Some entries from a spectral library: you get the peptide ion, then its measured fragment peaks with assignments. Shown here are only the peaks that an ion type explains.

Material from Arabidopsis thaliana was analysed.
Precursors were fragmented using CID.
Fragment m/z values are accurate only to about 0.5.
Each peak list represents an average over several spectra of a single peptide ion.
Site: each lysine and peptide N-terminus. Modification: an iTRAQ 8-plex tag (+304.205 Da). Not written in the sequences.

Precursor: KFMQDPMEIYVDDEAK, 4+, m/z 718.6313
451.4	861 y1
452.4	205 y1 M+1
522.5	540 y2
807.8	467 y11^2+
808.5	531 b8^2+
856.7	1000 a2
864.9	946 y12^2+ or b9^2+
881.6	298 y5
884.8	462 b2
946.8	902 b10^2+
996.3	632 b11^2+
1053.7	413 b12^2+
Estimated confidence: firm

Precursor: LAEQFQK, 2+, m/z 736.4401
727.8	572 prec-18^2+
746.5	101 b4
837.5	231 y4-17
983.6	294 y5
1021.6	326 b6
1054.5	1000 y6
1055.6	375 y6 M+1
Estimated confidence: firm

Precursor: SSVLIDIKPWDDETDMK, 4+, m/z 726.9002
451.3	1000 y1
461.2	228 b2-18
578.3	382 b3
582.3	818 y2
625.1	388 y10^3+
691.4	707 b4
697.4	421 y3
732.9	736 b8^2+
804.5	287 b5
919.5	879 b6
920.6	242 b6 M+1
927.3	168 y5
936.9	889 y10^2+
993.4	239 y11^2+
1032.7	237 b7
1050.8	526 y12^2+
1054.0	237 b13^2+
1157.5	193 y7
1162.2	605 b15^2+
1440.7	598 y9
1441.7	367 y9 M+1
Estimated confidence: firm

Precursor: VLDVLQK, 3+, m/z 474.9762
366.3	243 b4^2+
517.4	66 b2
562.3	286 y2-17
563.4	55 y2-17 M+1
579.4	660 y2
580.3	119 y2 M+1
632.3	229 b3
633.5	44 b3 M+1
731.4	1000 b4
844.6	203 b5
Estimated confidence: firm